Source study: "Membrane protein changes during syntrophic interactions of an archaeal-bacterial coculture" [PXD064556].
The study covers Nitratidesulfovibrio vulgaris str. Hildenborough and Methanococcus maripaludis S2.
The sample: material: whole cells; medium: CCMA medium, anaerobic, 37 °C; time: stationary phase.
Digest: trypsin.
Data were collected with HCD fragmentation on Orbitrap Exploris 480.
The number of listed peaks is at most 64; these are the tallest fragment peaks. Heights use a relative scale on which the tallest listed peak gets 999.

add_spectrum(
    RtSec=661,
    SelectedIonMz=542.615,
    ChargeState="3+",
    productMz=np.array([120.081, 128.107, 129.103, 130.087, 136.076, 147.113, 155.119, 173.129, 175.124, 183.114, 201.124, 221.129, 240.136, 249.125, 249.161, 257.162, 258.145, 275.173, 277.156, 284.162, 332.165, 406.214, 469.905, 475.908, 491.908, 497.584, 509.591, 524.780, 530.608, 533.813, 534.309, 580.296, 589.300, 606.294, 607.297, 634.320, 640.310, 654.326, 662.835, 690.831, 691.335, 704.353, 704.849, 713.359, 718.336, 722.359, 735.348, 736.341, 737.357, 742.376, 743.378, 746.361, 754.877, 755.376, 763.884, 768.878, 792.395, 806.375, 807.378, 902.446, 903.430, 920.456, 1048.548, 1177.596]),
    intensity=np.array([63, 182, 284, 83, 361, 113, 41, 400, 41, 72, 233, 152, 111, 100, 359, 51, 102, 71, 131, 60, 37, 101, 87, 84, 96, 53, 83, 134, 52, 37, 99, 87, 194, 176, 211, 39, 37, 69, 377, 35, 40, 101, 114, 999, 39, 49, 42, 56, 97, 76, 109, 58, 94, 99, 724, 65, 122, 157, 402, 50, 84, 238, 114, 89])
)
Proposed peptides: {"VTTFEKQEEKMQK": "99%"}
PTMs: none
Source protein: Prefoldin subunit beta (pfdB, Q6M0M5)
Protein positions: 84-96
Precursor neutral mass: 1624.823 Da
Order not fixed by the main ion series: none
Ion assignments: {"imm. F": 120.081, "y1-H2O": 129.103, "y1-NH3": 130.087, "y1": 147.113, "a2": 173.129, "b2-H2O": 183.114, "b2": 201.124, "TF-CO internal": 221.129, "TF internal": 249.125, "y2-H2O": 257.162, "y2-NH3": 258.145, "y2": 275.173, "b3-H2O": 284.162, "y3": 406.214, "y11³⁺": 475.908, "y12³⁺": 509.591, "y8²⁺": 524.780, "y4": 534.309, "y9-H2O²⁺": 580.296, "y9²⁺": 589.300, "y10-NH3²⁺": 654.326, "y10²⁺": 662.835, "y11-H2O²⁺": 704.353, "y11-NH3²⁺": 704.849, "y11²⁺": 713.359, "y12-H2O²⁺": 754.877, "y12-NH3²⁺": 755.376, "y12²⁺": 763.884, "y6": 792.395, "y7-H2O": 902.446, "y7-NH3": 903.430, "y7": 920.456, "y8": 1048.548, "y9": 1177.596}